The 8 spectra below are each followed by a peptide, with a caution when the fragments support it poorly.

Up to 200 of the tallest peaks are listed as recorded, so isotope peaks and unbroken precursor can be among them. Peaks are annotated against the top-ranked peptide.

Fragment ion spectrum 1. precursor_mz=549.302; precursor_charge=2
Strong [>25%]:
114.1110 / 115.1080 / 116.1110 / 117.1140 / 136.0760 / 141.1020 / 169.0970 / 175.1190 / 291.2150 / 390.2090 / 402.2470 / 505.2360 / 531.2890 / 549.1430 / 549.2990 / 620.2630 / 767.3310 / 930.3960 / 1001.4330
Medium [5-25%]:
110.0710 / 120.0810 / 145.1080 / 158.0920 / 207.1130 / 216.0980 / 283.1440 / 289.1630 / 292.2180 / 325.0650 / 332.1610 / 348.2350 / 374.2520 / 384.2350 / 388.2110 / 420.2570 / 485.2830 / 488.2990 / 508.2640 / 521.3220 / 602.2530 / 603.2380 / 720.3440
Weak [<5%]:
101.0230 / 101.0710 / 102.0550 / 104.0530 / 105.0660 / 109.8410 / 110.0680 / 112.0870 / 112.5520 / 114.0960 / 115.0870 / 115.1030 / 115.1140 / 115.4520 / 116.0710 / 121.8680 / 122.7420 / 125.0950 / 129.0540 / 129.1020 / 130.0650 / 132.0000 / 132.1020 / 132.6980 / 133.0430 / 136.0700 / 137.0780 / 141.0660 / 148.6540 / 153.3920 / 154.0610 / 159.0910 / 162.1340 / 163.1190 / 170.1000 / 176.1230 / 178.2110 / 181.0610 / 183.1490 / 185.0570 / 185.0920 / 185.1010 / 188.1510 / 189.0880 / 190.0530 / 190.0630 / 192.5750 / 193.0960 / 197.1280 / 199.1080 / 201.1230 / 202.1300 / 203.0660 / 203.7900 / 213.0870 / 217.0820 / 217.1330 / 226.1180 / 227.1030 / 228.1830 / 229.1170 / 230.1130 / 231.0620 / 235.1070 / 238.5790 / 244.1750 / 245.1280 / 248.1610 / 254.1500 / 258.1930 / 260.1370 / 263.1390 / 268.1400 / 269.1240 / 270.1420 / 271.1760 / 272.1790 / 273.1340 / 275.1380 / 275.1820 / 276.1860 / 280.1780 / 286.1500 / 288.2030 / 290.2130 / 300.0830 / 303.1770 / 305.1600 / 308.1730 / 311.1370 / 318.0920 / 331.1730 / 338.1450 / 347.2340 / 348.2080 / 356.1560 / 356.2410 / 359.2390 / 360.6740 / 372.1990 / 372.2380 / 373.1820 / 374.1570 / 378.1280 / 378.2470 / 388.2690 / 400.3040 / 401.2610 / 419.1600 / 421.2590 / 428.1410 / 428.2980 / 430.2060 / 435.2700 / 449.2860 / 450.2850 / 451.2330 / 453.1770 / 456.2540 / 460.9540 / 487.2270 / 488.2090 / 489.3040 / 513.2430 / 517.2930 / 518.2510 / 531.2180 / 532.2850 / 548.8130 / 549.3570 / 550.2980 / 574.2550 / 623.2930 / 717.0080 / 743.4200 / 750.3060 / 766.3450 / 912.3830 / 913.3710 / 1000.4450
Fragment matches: no ion series assigned
Potential peptides: unknown
Measured neutral mass: 1096.589 Da

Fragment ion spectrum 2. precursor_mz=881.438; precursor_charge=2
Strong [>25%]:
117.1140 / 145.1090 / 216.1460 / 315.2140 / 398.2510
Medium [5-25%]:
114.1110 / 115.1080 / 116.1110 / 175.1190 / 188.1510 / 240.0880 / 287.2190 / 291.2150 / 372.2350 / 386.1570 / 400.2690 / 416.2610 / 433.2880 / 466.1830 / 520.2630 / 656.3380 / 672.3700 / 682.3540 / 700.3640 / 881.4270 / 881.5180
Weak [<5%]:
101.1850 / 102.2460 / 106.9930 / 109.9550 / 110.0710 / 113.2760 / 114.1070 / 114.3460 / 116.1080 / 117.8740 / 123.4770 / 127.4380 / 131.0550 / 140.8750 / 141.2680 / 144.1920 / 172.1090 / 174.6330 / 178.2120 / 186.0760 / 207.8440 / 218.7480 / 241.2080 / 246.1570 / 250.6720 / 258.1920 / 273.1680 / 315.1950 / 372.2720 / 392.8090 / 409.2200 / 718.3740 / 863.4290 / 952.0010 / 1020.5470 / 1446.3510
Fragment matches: no ion series assigned
Potential peptides: no reliable match
Measured neutral mass: 1760.861 Da

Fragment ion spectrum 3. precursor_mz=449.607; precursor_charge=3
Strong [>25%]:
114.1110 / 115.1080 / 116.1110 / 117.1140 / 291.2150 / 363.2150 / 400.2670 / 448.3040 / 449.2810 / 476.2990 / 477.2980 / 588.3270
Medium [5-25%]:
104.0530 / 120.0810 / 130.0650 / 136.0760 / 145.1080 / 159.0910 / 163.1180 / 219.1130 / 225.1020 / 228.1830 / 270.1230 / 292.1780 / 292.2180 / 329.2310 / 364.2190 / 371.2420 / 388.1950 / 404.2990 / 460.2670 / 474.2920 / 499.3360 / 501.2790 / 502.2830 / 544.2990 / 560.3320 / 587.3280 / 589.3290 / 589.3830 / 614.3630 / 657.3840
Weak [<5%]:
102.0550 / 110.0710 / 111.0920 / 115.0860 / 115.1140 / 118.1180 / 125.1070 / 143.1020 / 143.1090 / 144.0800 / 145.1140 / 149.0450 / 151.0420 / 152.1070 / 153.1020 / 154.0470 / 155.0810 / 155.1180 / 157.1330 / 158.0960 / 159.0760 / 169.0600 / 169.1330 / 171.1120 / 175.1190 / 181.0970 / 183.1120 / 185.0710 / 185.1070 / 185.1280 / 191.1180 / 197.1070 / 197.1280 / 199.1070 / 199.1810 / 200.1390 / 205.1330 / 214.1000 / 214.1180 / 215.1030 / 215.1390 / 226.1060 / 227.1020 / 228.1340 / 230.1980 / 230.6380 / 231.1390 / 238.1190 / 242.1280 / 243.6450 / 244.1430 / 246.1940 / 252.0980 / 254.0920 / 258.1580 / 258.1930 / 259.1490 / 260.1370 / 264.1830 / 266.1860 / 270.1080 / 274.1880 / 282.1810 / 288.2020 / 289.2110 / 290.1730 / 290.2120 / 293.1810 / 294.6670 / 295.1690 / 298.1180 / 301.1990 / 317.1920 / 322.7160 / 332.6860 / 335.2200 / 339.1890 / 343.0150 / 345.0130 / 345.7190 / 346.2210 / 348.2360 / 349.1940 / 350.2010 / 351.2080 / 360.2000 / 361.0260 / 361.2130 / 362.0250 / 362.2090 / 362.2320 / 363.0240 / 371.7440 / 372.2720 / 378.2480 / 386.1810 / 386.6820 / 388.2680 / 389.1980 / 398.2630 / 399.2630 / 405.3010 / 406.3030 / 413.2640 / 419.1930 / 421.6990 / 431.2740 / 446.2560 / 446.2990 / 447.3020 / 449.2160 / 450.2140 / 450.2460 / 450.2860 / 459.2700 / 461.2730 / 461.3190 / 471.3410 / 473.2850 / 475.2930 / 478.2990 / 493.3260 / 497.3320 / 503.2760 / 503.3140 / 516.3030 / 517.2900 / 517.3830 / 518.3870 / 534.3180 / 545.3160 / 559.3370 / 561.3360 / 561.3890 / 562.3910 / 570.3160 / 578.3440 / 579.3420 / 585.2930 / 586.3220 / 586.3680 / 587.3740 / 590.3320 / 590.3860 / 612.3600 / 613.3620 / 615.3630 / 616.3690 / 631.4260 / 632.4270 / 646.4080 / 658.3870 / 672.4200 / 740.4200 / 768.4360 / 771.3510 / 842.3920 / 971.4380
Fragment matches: no ion series assigned
Potential peptides: no peptide assigned
Measured neutral mass: 1345.799 Da

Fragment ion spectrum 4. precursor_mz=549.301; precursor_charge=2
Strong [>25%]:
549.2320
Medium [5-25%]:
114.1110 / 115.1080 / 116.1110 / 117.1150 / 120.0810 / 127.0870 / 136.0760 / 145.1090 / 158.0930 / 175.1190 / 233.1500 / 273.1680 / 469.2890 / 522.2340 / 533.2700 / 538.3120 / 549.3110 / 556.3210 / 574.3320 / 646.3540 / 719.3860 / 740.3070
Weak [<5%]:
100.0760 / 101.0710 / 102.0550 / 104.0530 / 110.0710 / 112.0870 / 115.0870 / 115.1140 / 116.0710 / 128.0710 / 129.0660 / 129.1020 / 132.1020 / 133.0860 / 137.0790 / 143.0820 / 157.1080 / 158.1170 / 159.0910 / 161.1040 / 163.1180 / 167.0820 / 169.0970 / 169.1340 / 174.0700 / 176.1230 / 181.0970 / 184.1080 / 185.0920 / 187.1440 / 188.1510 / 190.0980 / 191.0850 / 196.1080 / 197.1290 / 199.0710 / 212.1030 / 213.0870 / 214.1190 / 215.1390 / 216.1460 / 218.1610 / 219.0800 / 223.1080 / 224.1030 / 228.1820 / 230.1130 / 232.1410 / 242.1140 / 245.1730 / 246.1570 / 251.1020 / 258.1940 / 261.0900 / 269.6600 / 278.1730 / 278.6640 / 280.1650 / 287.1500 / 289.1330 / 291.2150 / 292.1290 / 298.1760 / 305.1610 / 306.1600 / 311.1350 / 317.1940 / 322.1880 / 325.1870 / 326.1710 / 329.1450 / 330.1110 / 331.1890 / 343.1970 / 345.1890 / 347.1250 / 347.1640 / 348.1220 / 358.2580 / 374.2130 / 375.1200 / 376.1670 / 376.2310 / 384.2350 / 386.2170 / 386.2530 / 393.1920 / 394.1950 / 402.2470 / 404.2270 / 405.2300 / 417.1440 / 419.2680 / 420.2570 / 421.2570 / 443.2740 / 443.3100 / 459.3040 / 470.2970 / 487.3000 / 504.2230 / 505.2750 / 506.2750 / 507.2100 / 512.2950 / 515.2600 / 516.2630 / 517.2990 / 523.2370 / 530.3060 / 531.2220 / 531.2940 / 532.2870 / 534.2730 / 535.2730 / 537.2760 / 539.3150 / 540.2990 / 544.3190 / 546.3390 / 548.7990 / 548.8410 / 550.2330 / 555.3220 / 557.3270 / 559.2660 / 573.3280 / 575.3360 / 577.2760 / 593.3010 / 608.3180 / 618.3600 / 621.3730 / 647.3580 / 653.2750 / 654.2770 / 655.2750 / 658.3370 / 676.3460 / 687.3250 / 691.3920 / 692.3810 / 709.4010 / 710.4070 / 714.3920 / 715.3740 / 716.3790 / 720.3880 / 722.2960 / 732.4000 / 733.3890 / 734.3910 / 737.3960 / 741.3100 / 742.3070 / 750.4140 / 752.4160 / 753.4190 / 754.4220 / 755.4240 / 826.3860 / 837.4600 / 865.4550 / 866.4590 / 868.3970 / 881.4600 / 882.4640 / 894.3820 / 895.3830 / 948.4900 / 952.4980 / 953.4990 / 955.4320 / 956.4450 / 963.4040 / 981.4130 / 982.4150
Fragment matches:
- 132.1020: y1+ +I
- 233.1500: y2+ +T
- 273.1680: b1+ +(+144.10)-Q
- 386.2530: b2+ +L
- 487.3000: b3+ +T
- 574.3320: b4+ +S
- 737.3960: b5+ +Y
- 865.4550: b6+ +Q
- 215.1390: y2-H2O+
- 343.1970: y3-H2O+
- 469.2890: b3-H2O+
- 556.3210: b4-H2O+
- 719.3860: b5-H2O+
- 948.4900: b7-H2O+
- 245.1730: a1+
- 358.2580: a2+
- 459.3040: a3+
- 546.3390: a4+
- 709.4010: a5+
- 837.4600: a6+
- 540.2990: precursor-H2O++
- 101.0710: Imm-Q
- 136.0760: Imm-Y
- 145.1090: intact tag
- 114.1110: tag reporter
- 115.1080: tag reporter
- 115.1140: tag reporter
- 116.1110: tag reporter
- 117.1150: tag reporter
- 137.0790: Imm-Y isotope
- 470.2970: b3-H2O+ isotope
- 557.3270: b4-H2O+ isotope
- 575.3360: b4+ isotope
- 710.4070: a5+ isotope
- 720.3880: b5-H2O+ isotope
- 866.4590: b6+ isotope
Potential peptides:
#1 (+144.10)-QLTSYQTI, 90%
Mods: an iTRAQ 4-plex tag on the N-terminus
Calculated mass: 1096.5886 Da
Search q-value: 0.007
Measured neutral mass: 1096.587 Da

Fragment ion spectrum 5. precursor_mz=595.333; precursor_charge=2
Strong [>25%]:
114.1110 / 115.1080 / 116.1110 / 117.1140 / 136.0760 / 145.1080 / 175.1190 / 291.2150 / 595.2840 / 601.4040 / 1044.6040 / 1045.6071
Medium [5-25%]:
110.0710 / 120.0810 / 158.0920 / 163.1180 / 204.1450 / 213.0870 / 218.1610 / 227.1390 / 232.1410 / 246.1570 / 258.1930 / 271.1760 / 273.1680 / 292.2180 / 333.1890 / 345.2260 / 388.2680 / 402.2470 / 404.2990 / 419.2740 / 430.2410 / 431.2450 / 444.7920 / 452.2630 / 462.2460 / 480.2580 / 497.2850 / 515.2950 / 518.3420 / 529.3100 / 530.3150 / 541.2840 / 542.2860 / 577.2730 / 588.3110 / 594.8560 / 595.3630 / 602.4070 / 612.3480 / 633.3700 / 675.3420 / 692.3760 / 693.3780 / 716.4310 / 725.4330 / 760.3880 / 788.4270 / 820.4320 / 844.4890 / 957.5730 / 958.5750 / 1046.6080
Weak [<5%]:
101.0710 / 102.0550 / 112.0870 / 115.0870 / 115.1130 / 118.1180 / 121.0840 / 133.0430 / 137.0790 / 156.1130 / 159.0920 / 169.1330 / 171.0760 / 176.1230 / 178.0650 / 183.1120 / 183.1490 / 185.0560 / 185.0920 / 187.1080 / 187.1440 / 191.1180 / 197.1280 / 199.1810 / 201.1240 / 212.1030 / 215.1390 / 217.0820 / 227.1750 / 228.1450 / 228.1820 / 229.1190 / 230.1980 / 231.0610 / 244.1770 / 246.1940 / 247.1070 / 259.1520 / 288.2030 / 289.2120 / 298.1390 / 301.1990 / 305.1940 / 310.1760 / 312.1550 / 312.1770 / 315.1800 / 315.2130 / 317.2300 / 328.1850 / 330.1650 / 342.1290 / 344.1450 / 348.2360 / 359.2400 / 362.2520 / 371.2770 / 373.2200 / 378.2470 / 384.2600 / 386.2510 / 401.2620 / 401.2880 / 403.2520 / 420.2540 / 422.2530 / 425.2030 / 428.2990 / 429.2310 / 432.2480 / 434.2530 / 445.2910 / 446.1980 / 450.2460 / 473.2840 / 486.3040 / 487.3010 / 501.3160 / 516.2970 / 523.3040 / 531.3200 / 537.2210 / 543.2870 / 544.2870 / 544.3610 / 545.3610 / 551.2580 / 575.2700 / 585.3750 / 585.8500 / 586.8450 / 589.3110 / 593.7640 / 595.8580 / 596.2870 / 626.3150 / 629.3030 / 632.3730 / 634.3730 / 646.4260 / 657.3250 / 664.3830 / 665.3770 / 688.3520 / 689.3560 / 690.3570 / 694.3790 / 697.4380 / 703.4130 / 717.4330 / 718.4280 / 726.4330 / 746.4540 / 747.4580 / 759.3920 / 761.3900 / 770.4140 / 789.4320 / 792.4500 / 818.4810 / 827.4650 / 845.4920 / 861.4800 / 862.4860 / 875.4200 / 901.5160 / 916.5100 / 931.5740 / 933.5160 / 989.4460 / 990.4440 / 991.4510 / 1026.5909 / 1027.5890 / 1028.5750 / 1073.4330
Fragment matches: no ion series assigned
Potential peptides: no confident match
Measured neutral mass: 1188.651 Da

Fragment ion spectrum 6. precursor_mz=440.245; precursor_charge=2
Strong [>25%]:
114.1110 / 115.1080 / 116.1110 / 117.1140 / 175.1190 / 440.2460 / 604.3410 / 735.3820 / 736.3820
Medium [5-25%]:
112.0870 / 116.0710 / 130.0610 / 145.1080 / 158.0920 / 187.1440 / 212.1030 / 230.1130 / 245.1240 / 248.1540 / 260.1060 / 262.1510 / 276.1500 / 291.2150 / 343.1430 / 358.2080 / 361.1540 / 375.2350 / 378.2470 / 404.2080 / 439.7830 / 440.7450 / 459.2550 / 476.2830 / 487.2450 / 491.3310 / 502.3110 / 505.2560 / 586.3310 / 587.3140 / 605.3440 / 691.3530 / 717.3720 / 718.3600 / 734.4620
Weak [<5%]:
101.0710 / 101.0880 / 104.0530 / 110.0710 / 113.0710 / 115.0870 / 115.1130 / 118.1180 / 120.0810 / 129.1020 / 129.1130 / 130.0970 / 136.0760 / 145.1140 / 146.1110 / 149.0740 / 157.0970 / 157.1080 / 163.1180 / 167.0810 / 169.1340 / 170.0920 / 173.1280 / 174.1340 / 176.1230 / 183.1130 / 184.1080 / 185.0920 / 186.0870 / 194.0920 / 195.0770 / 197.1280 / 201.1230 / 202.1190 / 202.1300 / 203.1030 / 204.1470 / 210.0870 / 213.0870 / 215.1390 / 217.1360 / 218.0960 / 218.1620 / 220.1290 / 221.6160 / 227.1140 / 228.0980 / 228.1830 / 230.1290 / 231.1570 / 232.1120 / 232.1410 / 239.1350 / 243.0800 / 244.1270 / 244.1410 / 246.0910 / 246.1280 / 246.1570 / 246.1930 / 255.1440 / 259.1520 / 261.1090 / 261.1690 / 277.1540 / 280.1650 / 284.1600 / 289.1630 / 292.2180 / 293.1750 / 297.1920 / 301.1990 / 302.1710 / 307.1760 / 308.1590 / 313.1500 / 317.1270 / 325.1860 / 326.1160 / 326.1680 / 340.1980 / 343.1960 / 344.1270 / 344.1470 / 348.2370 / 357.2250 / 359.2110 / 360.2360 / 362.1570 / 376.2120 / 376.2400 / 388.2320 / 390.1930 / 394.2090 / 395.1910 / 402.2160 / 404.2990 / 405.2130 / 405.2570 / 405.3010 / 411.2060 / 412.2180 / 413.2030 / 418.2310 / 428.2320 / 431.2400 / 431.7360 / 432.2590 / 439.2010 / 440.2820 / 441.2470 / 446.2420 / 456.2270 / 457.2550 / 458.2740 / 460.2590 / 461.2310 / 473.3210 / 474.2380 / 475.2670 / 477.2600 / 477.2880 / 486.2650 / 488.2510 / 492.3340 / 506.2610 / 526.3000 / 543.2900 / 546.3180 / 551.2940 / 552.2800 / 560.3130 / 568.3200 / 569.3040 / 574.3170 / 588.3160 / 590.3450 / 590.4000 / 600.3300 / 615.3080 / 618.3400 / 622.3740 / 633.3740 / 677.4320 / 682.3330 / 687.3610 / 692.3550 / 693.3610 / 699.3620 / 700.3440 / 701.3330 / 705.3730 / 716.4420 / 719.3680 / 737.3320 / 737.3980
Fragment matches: no ion series assigned
Potential peptides: no confident match
Measured neutral mass: 878.475 Da

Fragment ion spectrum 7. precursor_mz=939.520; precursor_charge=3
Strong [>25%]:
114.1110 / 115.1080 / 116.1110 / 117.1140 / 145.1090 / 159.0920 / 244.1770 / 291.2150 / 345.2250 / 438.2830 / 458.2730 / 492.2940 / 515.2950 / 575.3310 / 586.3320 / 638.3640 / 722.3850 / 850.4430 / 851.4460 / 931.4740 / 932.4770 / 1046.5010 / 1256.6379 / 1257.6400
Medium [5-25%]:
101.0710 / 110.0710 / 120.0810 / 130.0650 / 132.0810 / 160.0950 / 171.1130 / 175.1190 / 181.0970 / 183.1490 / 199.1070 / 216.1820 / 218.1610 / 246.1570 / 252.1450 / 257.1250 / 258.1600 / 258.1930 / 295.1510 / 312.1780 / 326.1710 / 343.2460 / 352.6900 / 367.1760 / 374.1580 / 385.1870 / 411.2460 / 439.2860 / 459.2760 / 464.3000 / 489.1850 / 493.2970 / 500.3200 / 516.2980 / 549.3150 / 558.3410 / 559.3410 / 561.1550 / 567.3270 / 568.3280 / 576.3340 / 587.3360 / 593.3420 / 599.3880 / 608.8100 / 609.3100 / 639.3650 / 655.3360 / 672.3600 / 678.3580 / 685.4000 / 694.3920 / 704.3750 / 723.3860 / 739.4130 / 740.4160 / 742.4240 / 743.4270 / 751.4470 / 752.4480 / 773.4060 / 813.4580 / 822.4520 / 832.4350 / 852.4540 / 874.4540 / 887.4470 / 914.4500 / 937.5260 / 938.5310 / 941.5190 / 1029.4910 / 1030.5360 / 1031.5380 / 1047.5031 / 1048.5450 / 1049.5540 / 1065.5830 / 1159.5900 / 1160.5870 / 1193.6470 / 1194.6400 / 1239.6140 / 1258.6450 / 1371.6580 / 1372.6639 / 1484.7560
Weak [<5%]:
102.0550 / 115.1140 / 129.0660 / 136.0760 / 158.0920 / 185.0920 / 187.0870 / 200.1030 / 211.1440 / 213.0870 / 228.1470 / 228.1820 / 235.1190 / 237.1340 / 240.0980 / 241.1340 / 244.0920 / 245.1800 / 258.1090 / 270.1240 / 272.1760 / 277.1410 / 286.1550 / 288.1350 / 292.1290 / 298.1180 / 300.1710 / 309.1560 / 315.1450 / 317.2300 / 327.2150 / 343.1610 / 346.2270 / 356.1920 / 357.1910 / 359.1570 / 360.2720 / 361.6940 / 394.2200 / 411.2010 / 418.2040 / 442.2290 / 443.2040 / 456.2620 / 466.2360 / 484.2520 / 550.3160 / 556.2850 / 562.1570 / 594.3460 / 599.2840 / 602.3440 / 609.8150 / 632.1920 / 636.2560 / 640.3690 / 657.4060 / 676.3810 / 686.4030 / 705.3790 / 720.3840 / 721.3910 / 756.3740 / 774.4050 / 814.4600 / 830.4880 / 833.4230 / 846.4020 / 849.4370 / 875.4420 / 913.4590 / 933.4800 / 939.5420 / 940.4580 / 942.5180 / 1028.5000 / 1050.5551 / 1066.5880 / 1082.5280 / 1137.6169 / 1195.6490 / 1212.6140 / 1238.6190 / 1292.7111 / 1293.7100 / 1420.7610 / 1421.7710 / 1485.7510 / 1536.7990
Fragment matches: no ion series assigned
Potential peptides: not identified
Measured neutral mass: 2815.538 Da

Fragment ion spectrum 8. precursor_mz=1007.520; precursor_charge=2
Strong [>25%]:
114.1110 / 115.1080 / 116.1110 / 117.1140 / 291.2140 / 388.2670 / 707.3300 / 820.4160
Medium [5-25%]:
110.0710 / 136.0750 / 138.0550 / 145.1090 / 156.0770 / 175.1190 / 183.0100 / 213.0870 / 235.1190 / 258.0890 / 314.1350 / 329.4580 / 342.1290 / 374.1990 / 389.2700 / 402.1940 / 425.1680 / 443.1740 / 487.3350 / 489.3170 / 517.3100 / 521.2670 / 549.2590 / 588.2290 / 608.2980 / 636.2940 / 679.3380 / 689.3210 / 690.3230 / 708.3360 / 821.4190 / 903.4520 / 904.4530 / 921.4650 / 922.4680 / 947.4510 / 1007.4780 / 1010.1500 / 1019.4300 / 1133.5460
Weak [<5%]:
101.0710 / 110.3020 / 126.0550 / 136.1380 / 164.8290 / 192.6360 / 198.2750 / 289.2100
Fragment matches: no ion series assigned
Potential peptides: not identified
Measured neutral mass: 2013.025 Da

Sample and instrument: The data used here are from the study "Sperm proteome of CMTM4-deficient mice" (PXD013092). Source organism: Mus musculus. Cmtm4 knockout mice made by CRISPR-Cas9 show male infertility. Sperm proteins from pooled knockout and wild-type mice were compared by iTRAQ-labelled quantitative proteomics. The sample: material: sperm; itraq mix: Cmtm4 knockout and wild type. The proteins underwent trypsin digestion. Data acquired on Q Exactive.